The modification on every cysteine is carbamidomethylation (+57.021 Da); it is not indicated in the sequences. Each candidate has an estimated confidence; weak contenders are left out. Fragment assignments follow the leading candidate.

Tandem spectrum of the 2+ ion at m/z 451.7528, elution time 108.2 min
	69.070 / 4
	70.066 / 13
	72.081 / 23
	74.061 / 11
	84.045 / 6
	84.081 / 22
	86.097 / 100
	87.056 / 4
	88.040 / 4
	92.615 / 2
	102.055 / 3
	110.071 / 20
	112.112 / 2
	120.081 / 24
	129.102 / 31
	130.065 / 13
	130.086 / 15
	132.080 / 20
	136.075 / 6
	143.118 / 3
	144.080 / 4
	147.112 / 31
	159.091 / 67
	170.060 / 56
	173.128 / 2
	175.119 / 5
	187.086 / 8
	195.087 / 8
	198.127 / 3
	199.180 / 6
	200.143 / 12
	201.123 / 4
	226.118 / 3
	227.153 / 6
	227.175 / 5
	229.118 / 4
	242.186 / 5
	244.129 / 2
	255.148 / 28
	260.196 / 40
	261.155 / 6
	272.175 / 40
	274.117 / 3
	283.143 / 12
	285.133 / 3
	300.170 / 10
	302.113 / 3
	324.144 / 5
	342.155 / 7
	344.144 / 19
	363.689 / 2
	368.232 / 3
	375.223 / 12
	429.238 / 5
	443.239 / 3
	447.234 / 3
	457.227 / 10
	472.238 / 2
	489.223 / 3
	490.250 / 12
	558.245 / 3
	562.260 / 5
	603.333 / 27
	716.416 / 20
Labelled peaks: 84.081 (immonium K-17); 86.097 (immonium L/I); 88.040 (immonium D); 129.102 (y1-18); 130.086 (y1-17); 147.112 (y1); 159.091 (immonium W); 199.180 (LI-28 internal); 201.123 (ID-28 internal); 227.175 (LI internal); 229.118 (ID internal); 242.186 (y2-18); 260.196 (y2); 272.175 (a2); 300.170 (b2); 344.144 (IDD internal); 375.223 (y3); 443.239 (parent-17^2+); 457.227 (LIDD internal); 472.238 (y4-18); 490.250 (y4); 603.333 (y5); 716.416 (y6)
First choice: WLIDDLK, confident
Mods: none
Formula: C43H67N9O12
Calculated monoisotopic mass: 901.4909 Da
Mass error: +0.1 ppm
Intensity explained: 58%
Backbone bonds with an ion: 6 of 6
Residues whose order the peaks leave open: none

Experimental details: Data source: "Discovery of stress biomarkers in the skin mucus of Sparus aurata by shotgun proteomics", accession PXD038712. Species sampled: Sparus aurata. Sample details: material: skin mucus; treatment: hypoxia. Digestion was done with trypsin. Mass spectrometer: Q Exactive.